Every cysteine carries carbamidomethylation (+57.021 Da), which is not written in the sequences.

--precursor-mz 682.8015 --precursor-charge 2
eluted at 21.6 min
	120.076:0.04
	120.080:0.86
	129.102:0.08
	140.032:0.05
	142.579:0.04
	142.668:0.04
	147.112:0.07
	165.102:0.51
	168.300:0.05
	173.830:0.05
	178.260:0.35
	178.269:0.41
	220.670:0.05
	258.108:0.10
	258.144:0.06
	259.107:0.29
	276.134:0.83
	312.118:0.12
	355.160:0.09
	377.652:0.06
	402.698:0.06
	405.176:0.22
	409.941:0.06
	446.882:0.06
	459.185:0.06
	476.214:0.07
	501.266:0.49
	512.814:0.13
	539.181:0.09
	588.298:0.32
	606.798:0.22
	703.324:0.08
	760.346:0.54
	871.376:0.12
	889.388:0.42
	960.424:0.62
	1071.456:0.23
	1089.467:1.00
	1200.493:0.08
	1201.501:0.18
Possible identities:
- FQEAEGDSPQEK: 99%
PTMs: none | Cleavages seen: 8 of 11 | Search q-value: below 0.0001
Labelled peaks: 120.080 is immonium F, 276.134 is b(2), 960.424 is y(9), 760.346 is y(7), 501.266 is y(4), 889.388 is y(8), 588.298 is y(5), 259.107 is b(2)-NH3, 405.176 is b(3), 871.376 is y(8)-H2O, 258.108 is int. QE, 355.160 is int. PQE, 703.324 is y(6), 129.102 is y(1)-H2O, 476.214 is b(4), 147.112 is y(1), 459.185 is b(4)-NH3, 258.144 is y(2)-H2O

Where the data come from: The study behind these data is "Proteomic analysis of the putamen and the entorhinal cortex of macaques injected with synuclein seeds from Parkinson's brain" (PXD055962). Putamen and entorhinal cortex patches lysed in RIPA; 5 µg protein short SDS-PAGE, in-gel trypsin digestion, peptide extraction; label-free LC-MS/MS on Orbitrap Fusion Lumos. Experimental condition: organism: Papio (baboon). For digestion, trypsin was used. Spectra were recorded on Orbitrap Fusion Lumos using HCD fragmentation.